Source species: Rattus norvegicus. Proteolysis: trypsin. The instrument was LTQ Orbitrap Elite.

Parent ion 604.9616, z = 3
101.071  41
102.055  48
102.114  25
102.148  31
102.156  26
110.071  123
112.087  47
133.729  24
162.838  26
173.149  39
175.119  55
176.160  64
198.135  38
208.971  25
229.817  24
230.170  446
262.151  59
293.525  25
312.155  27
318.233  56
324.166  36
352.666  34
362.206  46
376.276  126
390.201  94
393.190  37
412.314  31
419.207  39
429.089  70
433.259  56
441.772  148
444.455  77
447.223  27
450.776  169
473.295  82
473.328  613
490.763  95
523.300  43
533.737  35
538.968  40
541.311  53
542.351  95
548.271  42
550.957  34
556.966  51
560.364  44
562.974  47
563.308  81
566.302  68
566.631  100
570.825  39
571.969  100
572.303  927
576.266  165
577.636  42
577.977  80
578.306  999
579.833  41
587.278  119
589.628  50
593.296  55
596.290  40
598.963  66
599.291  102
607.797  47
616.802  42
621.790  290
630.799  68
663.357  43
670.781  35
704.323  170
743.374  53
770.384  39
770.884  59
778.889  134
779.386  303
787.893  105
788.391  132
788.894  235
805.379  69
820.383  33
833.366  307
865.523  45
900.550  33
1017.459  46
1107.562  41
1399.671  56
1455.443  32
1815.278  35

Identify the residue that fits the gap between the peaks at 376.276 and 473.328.
gap=97.052; residue=proline (P); residue mass=97.053

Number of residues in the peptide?
11 residues.

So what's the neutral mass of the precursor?
1811.863 Da; that is (m/z − 1.00728) times 3.

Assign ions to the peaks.
prec-H3PO4^3	572.303
y2	473.328
intact tag	230.170
b5	833.366
b9-H3PO4^2	621.790
b4	704.323
b3	576.266
y6-H3PO4^2	441.772
y1	376.276
b8^2	587.278
prec-NH3^3	599.291
y3-H3PO4	542.351
y6^2	490.763
b1	390.201
prec-H2O^3	598.963
imm(E)	102.055
imm(R-NH3)	112.087
a1	362.206
b7	1017.459
y10-H3PO4^2	663.357
a3	548.271
imm(Q)	101.071
b9^2	670.781
b2	447.223
y3-NH3^2	312.155

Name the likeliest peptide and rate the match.
  [+229.1629]-C[+57.0215]GEQEPSRS[+79.9663]PK[+229.1629] [good, 90%]
  [+229.1629]-C[+57.0215]GEQEPS[+79.9663]RSPK[+229.1629] [speculative, 10%]

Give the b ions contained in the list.
b1, b2, b3, b4, b5, b7, b8 and b9.